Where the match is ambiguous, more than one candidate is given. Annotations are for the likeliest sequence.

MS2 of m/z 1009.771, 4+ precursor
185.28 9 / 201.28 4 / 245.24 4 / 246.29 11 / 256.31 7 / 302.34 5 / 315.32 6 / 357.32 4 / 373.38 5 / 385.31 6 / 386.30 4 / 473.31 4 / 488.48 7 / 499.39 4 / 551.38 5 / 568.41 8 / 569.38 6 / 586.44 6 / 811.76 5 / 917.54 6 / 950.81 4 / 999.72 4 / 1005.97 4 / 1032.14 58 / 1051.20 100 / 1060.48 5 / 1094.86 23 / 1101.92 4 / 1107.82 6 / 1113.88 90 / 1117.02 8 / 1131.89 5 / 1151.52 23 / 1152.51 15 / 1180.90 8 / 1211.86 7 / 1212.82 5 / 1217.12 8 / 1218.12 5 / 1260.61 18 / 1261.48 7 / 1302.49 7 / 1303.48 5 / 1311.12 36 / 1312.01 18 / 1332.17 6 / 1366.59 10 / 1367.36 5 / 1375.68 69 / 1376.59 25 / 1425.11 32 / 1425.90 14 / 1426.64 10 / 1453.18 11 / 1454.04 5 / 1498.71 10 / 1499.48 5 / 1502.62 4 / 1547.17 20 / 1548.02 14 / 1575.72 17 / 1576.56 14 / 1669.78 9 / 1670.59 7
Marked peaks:
- 246.29: y2
- 488.48: y4
- 302.34: y5²⁺
- 1211.86: y10
- 1060.48: y18²⁺
- 1117.02: y19²⁺
- 1217.12: y21²⁺
- 1260.61: y22²⁺
- 1311.12: y23²⁺
- 1375.68: y24²⁺
- 917.54: y24³⁺
- 1425.11: y25²⁺
- 1498.71: y26²⁺
- 1547.17: y27²⁺
- 1575.72: y28²⁺
- 1669.78: y30²⁺
- 185.28: b2
- 256.31: b3
- 385.31: b4
- 499.39: b5
- 1366.59: y24-H2O²⁺
- 568.41: b6-H2O
- 1212.82: y10+i
Best candidate: IAAENSIGMGPFVETSEALVIREPITVPERPEDLEVK
Assignment confidence: 0.90
Modifications: none; Monoisotopic mass: 4035.0874 Da; Intensity explained: 36%; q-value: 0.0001; Protein: Titin (TTN, Q8WZ42); Residues: 17617-17653; Protein's organism: Homo sapiens; Observed mass: 4035.055 Da; Order not shown by the fragments: I1-A2, S6-I7, G8-M9, E17-A18, V20-V27, P28-E32, L34-E35, V36-K37

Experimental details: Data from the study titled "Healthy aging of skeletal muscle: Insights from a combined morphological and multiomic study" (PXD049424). Sample: Homo sapiens. Recorded for this sample: material: skeletal muscle biopsy; clinical group: healthy (no neuromuscular disorder); extract: whole tissue protein lysate, tryptic digest. Digestion enzyme: trypsin. The measurements used Orbitrap Fusion Lumos as the mass spectrometer and HCD for fragmentation. Fragment m/z values are accurate only to about 0.5.